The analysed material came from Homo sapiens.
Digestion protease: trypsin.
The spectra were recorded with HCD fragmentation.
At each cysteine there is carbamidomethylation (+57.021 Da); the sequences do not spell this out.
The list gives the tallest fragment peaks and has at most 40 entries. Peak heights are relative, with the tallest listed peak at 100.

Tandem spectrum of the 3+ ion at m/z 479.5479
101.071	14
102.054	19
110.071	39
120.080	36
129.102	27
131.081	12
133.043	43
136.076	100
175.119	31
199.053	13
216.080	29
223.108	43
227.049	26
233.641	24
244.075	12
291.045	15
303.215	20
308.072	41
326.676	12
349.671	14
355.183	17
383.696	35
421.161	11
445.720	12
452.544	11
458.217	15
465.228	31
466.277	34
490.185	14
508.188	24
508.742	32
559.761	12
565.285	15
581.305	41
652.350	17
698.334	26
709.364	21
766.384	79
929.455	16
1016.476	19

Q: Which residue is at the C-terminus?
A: Residue: arginine (R).

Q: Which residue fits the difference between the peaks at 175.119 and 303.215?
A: Observed difference: 128.096. Matching residue: lysine (K). Residue mass: 128.095.

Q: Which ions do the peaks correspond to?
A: 175.12 y1 +R | 303.22 y2 +K | 466.28 y3 +Y | 233.64 y3++ | 581.31 y4 +D | 652.35 y5 +A | 326.68 y5++ | 709.36 y6 +G | 355.18 y6++ | 766.38 y7 +G | 383.70 y7++ | 929.46 y8 +Y | 465.23 y8++ | 1016.48 y9 +S | 508.74 y9++ | 565.29 y10++ +I | 308.07 b2 +CM[+15.9949] | 421.16 b3 +I | 508.19 b4 +S | 244.08 b2-CH4SO | 490.19 b4-H2O | 133.04 a1 | 458.22 precursor-CH4SO+++ | 136.08 immonium Y

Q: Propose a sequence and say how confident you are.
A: CM[+15.9949]ISYGGADYKR
Match confidence: 99%

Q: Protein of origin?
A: Programmed cell death 1 ligand 1 (CD274, Q9NZQ7), residues 114 to 125.